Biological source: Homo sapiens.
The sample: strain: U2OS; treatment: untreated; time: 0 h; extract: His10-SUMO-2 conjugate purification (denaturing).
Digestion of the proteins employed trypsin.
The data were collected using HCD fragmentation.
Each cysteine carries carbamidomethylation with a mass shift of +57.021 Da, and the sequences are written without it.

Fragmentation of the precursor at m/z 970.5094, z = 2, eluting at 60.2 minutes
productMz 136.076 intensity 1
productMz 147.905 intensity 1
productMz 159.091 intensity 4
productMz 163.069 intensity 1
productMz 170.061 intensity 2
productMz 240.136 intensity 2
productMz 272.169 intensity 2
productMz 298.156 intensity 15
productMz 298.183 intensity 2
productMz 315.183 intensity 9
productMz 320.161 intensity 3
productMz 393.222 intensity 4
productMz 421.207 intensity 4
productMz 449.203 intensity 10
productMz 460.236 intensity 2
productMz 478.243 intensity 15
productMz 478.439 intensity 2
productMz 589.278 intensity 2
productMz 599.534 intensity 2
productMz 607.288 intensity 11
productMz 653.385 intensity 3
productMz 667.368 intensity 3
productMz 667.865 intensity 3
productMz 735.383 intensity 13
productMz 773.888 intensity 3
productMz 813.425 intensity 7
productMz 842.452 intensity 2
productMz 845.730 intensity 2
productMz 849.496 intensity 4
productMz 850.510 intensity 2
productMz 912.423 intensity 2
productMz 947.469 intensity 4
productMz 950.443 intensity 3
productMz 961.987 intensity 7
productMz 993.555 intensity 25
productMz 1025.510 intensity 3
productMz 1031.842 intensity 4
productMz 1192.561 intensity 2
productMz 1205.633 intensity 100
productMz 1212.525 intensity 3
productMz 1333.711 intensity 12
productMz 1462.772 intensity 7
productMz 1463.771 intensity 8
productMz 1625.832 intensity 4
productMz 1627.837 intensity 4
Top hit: WKYEKPDGSPVFIAFR
Estimated confidence: secure, 99%
Could also be: none close
PTMs: none
Formula: C94H134N22O23
Precursor error: +2.6 ppm
Share of listed intensity explained: 82%
Backbone bonds with an ion: 8 of 15
Organism: Homo sapiens
Order taken from the database: W1-K2, P6-D7, G8-S9, P10-V11, F12-I13, A14-R16
Ion assignments: {"136.076": "immonium Y", "159.091": "immonium W", "298.156": "b2-NH3", "315.183": "b2", "393.222": "y3", "421.207": "internal-KYE", "460.236": "b3-H2O", "478.243": "b3", "589.278": "b4-H2O", "607.288": "b4", "653.385": "y5", "667.368": "y12(2+)", "667.865": "y12(2+) M+1", "735.383": "b5", "813.425": "y14(2+)", "849.496": "y7", "947.469": "b7", "961.987": "precursor-NH3(2+)", "993.555": "y9", "1205.633": "y11", "1333.711": "y12", "1462.772": "y13", "1463.771": "y13 M+1", "1625.832": "y14"}